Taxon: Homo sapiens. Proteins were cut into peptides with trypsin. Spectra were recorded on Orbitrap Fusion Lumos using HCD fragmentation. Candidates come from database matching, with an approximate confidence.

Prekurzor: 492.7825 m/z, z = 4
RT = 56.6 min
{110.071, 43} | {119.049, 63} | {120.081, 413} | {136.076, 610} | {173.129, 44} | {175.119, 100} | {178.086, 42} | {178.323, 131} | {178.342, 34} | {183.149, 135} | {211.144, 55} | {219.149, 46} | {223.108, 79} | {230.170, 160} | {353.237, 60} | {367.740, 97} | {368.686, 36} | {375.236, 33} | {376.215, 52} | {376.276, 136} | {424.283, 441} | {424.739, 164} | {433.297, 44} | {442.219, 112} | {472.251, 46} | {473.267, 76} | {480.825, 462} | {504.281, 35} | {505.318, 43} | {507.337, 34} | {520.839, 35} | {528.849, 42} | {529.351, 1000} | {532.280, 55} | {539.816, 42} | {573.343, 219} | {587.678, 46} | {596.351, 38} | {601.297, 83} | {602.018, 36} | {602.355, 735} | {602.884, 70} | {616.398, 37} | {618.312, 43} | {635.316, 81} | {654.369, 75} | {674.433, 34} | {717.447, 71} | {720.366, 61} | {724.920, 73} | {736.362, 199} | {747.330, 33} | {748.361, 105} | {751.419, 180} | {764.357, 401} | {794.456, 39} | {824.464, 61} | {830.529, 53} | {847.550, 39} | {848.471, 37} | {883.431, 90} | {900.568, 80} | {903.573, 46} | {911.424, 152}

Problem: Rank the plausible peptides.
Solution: YSLRDEFPLLTTK(tmt)R
Conf.: 99%
Competing matches: nothing close

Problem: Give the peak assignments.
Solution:
175.119 → y1+
367.740 → y4++
847.550 → y5+
424.283 → y5++
480.825 → y6++
529.351 → y7++
353.237 → y7+++
602.884 → y8++
724.920 → y10++
573.343 → y12+++
602.355 → y13+++
635.316 → b5+
764.357 → b6+
911.424 → b7+
616.398 → y3-NH3+
717.447 → y4-NH3+
830.529 → y5-NH3+
520.839 → y7-NH3++
794.456 → y11-NH3++
747.330 → b6-NH3+
223.108 → a2+
736.362 → a6+
883.431 → a7+
183.149 → int(PL-CO)
211.144 → int(PL)
472.251 → int(SLRD)
120.081 → Imm-F
136.076 → Imm-Y
230.170 → tag ion

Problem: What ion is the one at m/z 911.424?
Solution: Ion b7+ is the peak at m/z 911.424: the first 7 residues (YSLRDEF), charge 1+.